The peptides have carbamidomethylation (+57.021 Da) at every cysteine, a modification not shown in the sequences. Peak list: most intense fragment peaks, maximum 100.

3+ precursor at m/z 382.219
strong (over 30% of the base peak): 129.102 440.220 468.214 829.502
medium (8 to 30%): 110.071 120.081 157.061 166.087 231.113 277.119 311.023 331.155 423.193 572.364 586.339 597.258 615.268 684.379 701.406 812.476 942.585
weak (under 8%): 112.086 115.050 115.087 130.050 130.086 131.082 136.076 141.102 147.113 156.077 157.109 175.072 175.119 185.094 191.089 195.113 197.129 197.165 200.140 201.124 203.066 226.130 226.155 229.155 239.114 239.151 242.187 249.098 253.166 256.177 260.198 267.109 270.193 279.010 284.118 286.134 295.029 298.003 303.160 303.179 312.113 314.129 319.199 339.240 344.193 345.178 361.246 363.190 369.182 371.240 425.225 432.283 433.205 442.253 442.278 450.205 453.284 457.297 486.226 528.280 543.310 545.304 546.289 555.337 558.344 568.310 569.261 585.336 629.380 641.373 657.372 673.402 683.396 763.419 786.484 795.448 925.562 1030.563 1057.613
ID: SDLKEIRQR
Certainty: almost certain
Other candidates: -
Modifications: none | Molecular formula: C47H85N17O16 | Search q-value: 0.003 | Protein: NADH-ubiquinone oxidoreductase 75 kDa subunit, mitochondrial (nuo-5, Q9N4Y8) | Residues: 637-645 | Measured neutral mass: 1143.635 Da | Termini: one end was not made by the enzyme | Stretches of unproven order: I6-R7
Peaks accounted for: 112.086 imm R-NH3, 157.109 y1-H2O, 175.072 a2, 175.119 y1, 203.066 b2, 303.179 y2, 442.253 y3-NH3, 555.337 y4-NH3, 572.364 y4, 683.396 y5-H2O, 684.379 y5-NH3, 701.406 y5, 812.476 y6-NH3, 829.502 y6, 925.562 y7-NH3, 942.585 y7, 1057.613 y8

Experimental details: Origin (species): Caenorhabditis elegans. Sample details: strain: syp-4::ha(ie29); gfp::cosa-1(meIs8); genotype: HA-tagged SYP-4, GFP-tagged COSA-1; material: meiotic nuclei from germline; time: young adult (48 hours after L1); medium: peptone-enriched nematode growth medium with E. coli OP50; treatment: bait: anti-HA antibody (SYP-4::HA); extract: anti-HA immunoprecipitation, in-gel digestion. The digesting enzyme was chymotrypsin.